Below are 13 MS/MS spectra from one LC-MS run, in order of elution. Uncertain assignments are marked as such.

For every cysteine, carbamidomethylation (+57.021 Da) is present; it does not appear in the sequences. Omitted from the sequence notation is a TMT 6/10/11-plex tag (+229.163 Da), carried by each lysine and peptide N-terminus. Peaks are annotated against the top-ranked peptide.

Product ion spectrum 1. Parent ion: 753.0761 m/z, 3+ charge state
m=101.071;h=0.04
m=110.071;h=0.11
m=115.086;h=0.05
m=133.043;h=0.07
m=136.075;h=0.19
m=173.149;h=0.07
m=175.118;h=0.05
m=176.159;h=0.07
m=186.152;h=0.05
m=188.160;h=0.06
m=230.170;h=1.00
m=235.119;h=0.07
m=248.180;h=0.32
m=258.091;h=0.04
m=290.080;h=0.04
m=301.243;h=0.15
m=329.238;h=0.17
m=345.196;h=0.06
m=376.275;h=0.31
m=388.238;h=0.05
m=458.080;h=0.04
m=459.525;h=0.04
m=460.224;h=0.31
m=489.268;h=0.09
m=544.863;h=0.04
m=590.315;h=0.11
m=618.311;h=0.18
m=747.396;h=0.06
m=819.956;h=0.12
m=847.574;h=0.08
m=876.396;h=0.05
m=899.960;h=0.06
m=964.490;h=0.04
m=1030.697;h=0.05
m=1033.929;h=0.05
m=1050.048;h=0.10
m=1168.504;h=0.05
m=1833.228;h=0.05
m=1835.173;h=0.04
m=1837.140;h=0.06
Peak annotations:
intact tag 230.170
y1 376.275
imm(Y) 136.075
b3 618.311
b1 329.238
a1 301.243
a3 590.315
b2 489.268
y3 847.574
imm(C(cam)) 133.043
imm(Q) 101.071
y5++ 544.863
Peptide call: VCEPCYEQLNKK isolated at M+2
Probability correct: 0.95

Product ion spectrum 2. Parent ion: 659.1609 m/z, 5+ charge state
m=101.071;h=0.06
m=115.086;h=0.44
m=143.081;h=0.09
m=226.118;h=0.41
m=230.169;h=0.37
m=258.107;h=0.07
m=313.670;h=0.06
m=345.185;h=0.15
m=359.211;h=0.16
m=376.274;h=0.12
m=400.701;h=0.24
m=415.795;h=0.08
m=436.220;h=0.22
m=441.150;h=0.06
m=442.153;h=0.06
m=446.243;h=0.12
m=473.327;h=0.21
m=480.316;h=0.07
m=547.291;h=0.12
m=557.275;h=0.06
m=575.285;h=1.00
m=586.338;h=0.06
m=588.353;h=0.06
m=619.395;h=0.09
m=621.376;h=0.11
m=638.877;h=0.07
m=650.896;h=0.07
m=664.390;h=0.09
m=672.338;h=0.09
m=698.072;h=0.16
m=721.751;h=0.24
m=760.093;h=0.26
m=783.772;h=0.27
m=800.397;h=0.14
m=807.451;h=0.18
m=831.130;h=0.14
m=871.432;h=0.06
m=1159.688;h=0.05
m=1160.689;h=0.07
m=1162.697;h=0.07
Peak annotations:
b3 575.285
AA-CO internal 115.086
PQ internal 226.118
intact tag 230.169
y15+++ 783.772
y14+++ 760.093
y13+++ 721.751
y2 473.327
y16+++ 807.451
y12+++ 698.072
b1 359.211
b5 800.397
y17+++ 831.130
b2 446.243
a3 547.291
y1 376.274
y10+++ 621.376
b4 672.338
y11+++ 664.390
AA internal 143.081
y3++ 415.795
y7++ 638.877
y4++ 480.316
AAD internal 258.107
y9+++ 588.353
imm(Q) 101.071
b6 871.432
b3-H2O 557.275
Peptide call: ESEPQAAADATEVKESTEEKPK isolated at M+1
Probability correct: 0.99

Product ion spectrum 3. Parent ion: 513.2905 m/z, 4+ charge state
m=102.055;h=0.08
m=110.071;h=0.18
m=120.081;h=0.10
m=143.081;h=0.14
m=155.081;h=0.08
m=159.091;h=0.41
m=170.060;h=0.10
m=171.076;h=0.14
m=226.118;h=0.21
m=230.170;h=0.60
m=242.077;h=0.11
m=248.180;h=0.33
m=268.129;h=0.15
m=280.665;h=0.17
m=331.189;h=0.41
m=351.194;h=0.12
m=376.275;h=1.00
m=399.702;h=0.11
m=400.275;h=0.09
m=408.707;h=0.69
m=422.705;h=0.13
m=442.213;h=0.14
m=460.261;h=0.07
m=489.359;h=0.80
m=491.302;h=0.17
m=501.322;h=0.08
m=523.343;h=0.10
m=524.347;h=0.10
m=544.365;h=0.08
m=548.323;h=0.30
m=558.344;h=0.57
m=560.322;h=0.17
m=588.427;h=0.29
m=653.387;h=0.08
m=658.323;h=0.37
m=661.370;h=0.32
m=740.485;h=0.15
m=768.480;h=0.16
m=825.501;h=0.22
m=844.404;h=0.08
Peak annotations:
y1 376.275
intact tag 230.170
b4 558.344
b7 825.501
GPA internal 226.118
b6 768.480
a6 740.485
b2 400.275
b3 501.322
imm(E) 102.055
Peptide call: GLTGPIGPPGPAGAN(deam)GEK isolated at M+1
Probability correct: 0.70

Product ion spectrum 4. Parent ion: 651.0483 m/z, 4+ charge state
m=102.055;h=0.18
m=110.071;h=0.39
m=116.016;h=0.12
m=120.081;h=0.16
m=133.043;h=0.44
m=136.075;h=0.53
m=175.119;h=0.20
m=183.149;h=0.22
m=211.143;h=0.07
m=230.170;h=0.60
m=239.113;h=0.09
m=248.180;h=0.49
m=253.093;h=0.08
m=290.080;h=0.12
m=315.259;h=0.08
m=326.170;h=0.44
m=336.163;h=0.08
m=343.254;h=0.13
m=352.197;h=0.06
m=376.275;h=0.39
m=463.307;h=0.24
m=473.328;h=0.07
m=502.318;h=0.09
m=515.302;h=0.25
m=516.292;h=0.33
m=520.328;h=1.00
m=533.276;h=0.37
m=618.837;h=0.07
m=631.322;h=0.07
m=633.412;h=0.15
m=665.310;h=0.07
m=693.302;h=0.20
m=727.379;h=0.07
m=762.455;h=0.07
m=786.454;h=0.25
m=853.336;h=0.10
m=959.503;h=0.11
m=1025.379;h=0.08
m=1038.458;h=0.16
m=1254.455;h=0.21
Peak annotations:
y3 520.328
intact tag 230.170
imm(C(cam)) 133.043
DPI internal 326.170
y1 376.275
b3 533.276
y2 463.307
b9 1254.455
b4 693.302
imm(E) 102.055
y4 633.412
b5 853.336
y3-H2O 502.318
b7 1025.379
a4 665.310
y5 762.455
Peptide call: STDCCGDNDPIDVCEIGSK isolated at M+1
Probability correct: 0.99

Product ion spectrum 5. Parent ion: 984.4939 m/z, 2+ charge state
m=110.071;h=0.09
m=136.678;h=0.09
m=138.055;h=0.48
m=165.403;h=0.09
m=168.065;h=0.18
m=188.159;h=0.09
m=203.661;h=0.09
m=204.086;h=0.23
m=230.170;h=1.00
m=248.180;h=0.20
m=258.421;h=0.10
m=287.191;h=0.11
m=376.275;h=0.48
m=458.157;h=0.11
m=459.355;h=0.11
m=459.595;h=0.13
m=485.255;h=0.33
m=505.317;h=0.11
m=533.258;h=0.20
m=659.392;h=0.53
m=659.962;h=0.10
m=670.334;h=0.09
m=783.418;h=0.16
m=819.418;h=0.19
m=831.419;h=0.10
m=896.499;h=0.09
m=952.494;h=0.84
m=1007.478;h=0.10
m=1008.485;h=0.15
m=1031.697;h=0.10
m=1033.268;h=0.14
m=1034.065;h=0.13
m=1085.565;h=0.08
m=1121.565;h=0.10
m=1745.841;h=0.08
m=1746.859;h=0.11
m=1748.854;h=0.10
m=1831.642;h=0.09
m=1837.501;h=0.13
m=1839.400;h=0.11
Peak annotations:
intact tag 230.170
y4 659.392
y1 376.275
b3 533.258
y5 819.418
y2 505.317
b1 287.191
b6 831.419
Peptide call: GMDQGLLGM(ox)CPGEK isolated at M+1
Probability correct: 0.99

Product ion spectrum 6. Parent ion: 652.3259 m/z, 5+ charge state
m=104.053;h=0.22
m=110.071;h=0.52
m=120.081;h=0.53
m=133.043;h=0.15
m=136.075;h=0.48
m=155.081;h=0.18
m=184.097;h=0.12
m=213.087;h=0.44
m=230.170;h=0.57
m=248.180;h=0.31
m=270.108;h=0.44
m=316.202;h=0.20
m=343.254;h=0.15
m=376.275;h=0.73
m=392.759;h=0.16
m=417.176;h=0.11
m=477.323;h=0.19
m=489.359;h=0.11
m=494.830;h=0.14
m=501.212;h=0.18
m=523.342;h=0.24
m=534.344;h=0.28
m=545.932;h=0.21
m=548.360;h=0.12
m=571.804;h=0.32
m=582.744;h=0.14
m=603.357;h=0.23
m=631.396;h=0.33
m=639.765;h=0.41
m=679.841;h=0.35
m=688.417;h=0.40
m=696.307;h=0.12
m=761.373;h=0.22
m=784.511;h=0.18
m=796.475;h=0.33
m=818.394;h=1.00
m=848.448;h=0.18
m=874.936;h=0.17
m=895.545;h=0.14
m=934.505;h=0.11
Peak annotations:
y1 376.275
intact tag 230.170
imm(F) 120.081
imm(H) 110.071
imm(Y) 136.075
GPD internal 270.108
b9++ 639.765
y6++ 523.342
y7++ 603.357
imm(M) 104.053
b7++ 501.212
imm(C(cam)) 133.043
y5++ 494.830
b8++ 582.744
b10++ 696.307
FGPD internal 417.176
Peptide call: DMHGDSEYNIMFGPDICGPGTKK isolated at M+1
Probability correct: 0.90

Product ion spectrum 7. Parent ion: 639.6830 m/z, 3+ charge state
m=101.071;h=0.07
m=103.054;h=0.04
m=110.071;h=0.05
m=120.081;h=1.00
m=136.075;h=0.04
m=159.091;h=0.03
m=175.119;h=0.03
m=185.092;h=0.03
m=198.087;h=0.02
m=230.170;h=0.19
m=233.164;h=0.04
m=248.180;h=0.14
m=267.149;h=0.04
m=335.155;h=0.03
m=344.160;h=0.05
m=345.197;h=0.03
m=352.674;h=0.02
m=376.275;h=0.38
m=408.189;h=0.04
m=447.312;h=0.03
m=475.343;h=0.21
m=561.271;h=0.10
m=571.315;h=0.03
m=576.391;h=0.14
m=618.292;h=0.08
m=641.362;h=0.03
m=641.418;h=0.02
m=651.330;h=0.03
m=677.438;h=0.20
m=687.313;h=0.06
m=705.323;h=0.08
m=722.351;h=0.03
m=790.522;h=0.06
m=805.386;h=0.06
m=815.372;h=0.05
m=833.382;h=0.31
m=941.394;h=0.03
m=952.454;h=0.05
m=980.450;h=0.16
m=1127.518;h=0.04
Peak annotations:
imm(F) 120.081
y1 376.275
b6 833.382
y2 475.343
y4 677.438
intact tag 230.170
b7 980.450
y3 576.391
b3 561.271
b4 618.292
b5 705.323
imm(Q) 101.071
b5-H2O 687.313
y5 790.522
a6 805.386
b6-H2O 815.372
a7 952.454
b8 1127.518
b1 345.197
Peptide call: DTN(deam)GSQFFITTVK
Probability correct: 0.98

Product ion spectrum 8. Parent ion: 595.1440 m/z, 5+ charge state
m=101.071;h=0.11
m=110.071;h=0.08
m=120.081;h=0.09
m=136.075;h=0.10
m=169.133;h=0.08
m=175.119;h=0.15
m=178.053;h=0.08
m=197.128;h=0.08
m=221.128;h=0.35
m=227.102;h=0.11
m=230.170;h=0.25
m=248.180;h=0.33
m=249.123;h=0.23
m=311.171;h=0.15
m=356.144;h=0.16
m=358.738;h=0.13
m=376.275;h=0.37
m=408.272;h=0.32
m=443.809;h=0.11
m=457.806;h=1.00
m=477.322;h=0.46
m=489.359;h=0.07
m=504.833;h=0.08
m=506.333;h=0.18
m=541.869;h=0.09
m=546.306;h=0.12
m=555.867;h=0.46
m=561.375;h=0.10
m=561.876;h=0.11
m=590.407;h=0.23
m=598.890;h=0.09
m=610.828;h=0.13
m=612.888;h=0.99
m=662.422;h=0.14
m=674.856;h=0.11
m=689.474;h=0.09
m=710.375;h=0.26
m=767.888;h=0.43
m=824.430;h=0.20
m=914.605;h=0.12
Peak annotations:
b4++ 457.806
b7++ 612.888
b6++ 555.867
y11++ 767.888
b3++ 408.272
y10++ 710.375
intact tag 230.170
y12++ 824.430
b5++ 506.333
PVN internal 311.171
y1 175.119
b8++ 662.422
b2++ 358.738
y8++ 610.828
b4 914.605
y7++ 546.306
imm(Q) 101.071
y9++ 674.856
VP-CO internal 169.133
VP internal 197.128
Peptide call: KEVVPVNVLDAQEEMKEVAR isolated at M+1
Probability correct: 0.99

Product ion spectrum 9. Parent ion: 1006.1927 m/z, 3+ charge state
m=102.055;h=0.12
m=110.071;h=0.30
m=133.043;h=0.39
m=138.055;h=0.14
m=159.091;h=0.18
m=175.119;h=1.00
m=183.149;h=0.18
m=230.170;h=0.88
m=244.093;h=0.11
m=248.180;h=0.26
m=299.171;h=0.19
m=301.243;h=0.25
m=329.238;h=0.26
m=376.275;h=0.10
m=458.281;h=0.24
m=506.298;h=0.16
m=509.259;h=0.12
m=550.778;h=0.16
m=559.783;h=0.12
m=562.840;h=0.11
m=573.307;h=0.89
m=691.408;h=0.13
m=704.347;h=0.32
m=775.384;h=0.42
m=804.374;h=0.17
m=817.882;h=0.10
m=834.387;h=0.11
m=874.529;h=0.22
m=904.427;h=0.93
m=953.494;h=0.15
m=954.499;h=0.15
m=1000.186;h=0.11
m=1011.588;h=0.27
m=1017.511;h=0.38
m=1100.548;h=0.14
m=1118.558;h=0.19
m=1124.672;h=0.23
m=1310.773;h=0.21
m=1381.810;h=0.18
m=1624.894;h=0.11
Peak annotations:
y1 175.119
b6 904.427
b3 573.307
intact tag 230.170
b5 775.384
imm(C(cam)) 133.043
b7 1017.511
b4 704.347
imm(H) 110.071
y6 1011.588
b1 329.238
a1 301.243
b2 458.281
y7 1124.672
y5 874.529
y9 1310.773
b8 1118.558
y10 1381.810
y6++ 506.298
b8-H2O 1100.548
y10++ 691.408
imm(E) 102.055
parent-NH3+++ 1000.186
y7++ 562.840
y12 1624.894
NE internal 244.093
Peptide call: VEDMAELTCLNEASVLHNLKDR isolated at M+1
Probability correct: 0.99

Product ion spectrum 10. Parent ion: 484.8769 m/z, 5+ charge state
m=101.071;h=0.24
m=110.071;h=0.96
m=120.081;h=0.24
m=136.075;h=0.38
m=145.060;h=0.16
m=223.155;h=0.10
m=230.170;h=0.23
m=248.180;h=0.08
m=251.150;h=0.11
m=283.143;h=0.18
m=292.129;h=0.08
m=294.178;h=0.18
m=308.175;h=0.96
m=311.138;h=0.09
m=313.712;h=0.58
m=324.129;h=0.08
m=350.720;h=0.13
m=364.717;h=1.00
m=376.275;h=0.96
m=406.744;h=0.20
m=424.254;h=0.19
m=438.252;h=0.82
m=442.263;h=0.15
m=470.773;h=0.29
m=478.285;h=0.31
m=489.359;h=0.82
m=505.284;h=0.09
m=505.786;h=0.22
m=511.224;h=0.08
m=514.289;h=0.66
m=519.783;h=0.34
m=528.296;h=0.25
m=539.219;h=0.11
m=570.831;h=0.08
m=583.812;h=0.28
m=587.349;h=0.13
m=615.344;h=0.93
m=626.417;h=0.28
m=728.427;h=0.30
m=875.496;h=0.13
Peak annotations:
b4++ 364.717
y1 376.275
b3++ 308.175
imm(H) 110.071
b3 615.344
y2 489.359
b5++ 438.252
y8++ 514.289
y3++ 313.712
imm(Y) 136.075
b6++ 519.783
b2 478.285
b4 728.427
y7++ 470.773
b7++ 583.812
y3 626.417
imm(F) 120.081
imm(Q) 101.071
intact tag 230.170
y8-H2O++ isotope 505.786
y5++ 406.744
FY-CO internal 283.143
SG internal 145.060
y6++ 442.263
b5 875.496
a3 587.349
HI internal 251.150
HI-CO internal 223.155
FY internal 311.138
y8-H2O++ 505.284
y9++ 570.831
YQ internal 292.129
GEH internal 324.129
Peptide call: TFHIFYQLLSGAGEHLK isolated at M+1
Probability correct: 0.99

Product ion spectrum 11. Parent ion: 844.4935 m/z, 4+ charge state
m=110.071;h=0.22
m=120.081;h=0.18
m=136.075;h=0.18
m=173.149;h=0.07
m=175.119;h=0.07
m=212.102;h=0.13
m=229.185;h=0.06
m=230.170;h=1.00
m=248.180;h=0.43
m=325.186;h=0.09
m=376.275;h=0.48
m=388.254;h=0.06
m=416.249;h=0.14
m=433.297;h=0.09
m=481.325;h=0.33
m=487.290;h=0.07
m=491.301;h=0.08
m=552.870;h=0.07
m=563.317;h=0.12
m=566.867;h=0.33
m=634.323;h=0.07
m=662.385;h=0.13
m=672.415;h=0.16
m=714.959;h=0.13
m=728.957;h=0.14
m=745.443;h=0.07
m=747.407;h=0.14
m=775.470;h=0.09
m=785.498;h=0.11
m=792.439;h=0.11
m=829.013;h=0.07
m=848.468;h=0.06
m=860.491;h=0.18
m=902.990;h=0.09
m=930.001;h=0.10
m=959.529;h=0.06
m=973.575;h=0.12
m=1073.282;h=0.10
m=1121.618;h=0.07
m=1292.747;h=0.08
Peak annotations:
intact tag 230.170
y1 376.275
b5++ 566.867
y4++ 481.325
imm(Y) 136.075
imm(F) 120.081
b7++ 672.415
b1 416.249
b8++ 728.957
PN internal 212.102
b3 662.385
b2 563.317
b9++ 785.498
PNI internal 325.186
y11++ 902.990
b4 775.470
y7 1292.747
y2 491.301
y15++ 1121.618
b10++ 829.013
y12++ 959.529
a1 388.254
Peptide call: WFVLKPNIISYYVSEDLKDK isolated at M+1
Probability correct: 0.99

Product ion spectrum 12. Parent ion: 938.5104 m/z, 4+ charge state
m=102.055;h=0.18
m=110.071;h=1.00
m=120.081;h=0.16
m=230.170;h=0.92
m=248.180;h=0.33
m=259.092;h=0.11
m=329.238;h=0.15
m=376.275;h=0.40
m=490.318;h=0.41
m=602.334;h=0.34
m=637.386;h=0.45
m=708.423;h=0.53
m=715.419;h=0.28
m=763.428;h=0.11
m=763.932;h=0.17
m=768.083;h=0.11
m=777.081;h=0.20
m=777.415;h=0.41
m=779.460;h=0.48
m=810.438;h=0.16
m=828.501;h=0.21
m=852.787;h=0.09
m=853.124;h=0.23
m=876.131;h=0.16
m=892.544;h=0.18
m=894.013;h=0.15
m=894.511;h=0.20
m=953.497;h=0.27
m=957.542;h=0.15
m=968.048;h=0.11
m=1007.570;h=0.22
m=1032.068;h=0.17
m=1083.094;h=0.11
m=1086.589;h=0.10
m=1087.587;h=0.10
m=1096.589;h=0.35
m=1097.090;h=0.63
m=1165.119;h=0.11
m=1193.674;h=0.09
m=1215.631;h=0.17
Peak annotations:
imm(H) 110.071
intact tag 230.170
b15++ isotope 1097.090
b16+++ isotope 777.415
y1 376.275
b15++ 1096.589
b4 602.334
b5 715.419
b18+++ isotope 853.124
b6 828.501
b16+++ 777.081
b12++ isotope 894.511
imm(E) 102.055
b9 1215.631
b14++ 1032.068
imm(F) 120.081
b7 957.542
b1 329.238
b12++ 894.013
b16++ 1165.119
b15-H2O++ 1087.587
b8 1086.589
b18+++ 852.787
Peptide call: VGTDLLEEEITKFEEHVQSVDIAAFDK isolated at M+1
Probability correct: 0.98

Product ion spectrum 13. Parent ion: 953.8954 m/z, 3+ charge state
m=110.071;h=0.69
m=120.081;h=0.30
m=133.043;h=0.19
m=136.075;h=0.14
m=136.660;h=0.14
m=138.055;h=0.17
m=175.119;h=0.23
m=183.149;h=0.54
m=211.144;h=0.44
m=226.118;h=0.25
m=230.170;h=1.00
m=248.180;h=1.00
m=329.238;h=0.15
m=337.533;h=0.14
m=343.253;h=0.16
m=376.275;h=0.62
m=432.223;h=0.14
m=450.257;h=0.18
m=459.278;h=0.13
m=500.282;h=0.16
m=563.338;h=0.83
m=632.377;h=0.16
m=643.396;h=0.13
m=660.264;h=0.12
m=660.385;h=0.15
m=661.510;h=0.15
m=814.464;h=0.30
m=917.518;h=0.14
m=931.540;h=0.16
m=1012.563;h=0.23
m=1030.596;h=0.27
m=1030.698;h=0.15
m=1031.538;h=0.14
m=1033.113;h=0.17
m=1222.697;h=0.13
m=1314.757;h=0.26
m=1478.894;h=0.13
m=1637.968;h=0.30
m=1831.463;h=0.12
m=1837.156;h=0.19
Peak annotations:
intact tag 230.170
b3 563.338
y15 1637.968
b6 814.464
y9 1030.596
y12 1314.757
PGA internal 226.118
b8 1012.563
b2 450.257
b4 660.385
imm(Y) 136.075
y8 917.518
b10 1222.697
Peptide call: GYLPPGPTPLPLLGNLLQLRPGALY
Probability correct: 0.90

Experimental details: Material from Mus musculus was analysed. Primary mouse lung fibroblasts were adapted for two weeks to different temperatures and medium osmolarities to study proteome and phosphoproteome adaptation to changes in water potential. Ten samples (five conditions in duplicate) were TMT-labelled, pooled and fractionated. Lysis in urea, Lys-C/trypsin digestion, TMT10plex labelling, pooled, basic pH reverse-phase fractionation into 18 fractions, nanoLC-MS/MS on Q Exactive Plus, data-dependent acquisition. Recorded for this sample: material: primary lung fibroblasts; tmt channels: control, hypoosmotic, hyperosmotic, low temperature, high temperature (duplicates) mixed in one run. Digest: trypsin. Dissociation method: HCD.